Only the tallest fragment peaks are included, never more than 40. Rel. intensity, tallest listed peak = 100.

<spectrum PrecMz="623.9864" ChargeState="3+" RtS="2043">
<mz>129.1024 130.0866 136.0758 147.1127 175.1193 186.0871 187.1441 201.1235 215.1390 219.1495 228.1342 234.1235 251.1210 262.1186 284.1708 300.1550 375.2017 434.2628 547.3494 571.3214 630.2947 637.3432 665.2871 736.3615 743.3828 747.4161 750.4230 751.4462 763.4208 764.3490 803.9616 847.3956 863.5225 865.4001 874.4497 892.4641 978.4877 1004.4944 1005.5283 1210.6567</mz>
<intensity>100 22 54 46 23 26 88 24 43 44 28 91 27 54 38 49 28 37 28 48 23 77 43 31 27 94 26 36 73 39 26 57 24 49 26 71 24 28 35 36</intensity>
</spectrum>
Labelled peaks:
147.1127 → y1
434.2628 → y4
547.3494 → y5
763.4208 → y7
892.4641 → y8
1005.5283 → y9
665.2871 → b5
764.3490 → b6
865.4001 → b7
978.4877 → b8
129.1024 → y1-H2O
130.0866 → y1-NH3
874.4497 → y8-H2O
847.3956 → b7-H2O
736.3615 → a6
136.0758 → imm Y
Possible identities:
1. YRDETVTLESEISSLK | 0.99
Chemical formula: C80H132N20O31 | Monoisotopic mass: 1868.9367 Da | Error: +0.3 ppm | Bonds covered: 8 of 15 | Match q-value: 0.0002 | Observed mass: 1868.937 Da | Stretches of unproven order: Y1-T5, S10-E11, S13-L15

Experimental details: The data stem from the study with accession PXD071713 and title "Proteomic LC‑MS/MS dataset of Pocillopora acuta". Organism of origin: Pocillopora acuta. Sample conditions: material: whole larvae (pool of 10); time: planula larva. The digestion used trypsin. Instrument: Q Exactive HF; fragmentation: HCD.